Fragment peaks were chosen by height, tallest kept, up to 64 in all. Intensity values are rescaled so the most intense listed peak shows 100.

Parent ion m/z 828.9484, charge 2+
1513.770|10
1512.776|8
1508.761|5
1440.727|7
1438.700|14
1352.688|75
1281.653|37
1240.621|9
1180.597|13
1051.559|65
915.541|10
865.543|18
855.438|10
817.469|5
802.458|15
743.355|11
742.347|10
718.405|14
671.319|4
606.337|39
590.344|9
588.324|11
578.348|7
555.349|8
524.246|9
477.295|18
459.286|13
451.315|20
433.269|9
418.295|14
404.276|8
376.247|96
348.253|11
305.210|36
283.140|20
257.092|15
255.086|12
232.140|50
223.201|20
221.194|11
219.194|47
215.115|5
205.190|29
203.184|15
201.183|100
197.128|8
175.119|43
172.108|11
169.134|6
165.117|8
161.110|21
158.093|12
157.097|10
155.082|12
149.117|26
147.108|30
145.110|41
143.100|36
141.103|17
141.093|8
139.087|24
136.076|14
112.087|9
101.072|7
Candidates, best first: {"(itraq8)-ATEPVIAFYEGR": 0.99}
Modifications: an iTRAQ 8-plex tag on the N-terminus
Calculated monoisotopic mass: 1655.8826 Da
Precursor error: -0.2 ppm
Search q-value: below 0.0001
Taxon: Acanthochromis polyacanthus
Order not fixed by the main ion series: P4-V5, Y9-E10
Identified fragments:
376.247	b1
1051.559	y9
232.140	y2
175.119	y1
606.337	b3
1281.653	y11
305.210	cleaved tag
477.295	b2
802.458	b5
136.076	imm. Y
1180.597	y10
459.286	b2-H2O
158.093	y1-NH3
348.253	a1
588.324	b3-H2O
742.347	y6
855.438	y7
915.541	b6
524.246	y4
112.087	imm. R-NH3
578.348	a3
215.115	y2-NH3
671.319	y5

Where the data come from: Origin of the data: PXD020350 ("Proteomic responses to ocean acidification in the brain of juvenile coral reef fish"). Organism: Acanthochromis polyacanthus. Whole brain proteins from AllPrep flow-through, acetone precipitated, urea lysis, trypsin digestion, Sep-Pak desalting, iTRAQ 8-plex labelling of pooled samples, SCX fractionation into 15 fractions, nanoLC-MS/MS on Q Exactive HF, positive mode, top-10 HCD, three technical replicates. The sample was digested using trypsin. MS/MS acquired on Q Exactive HF.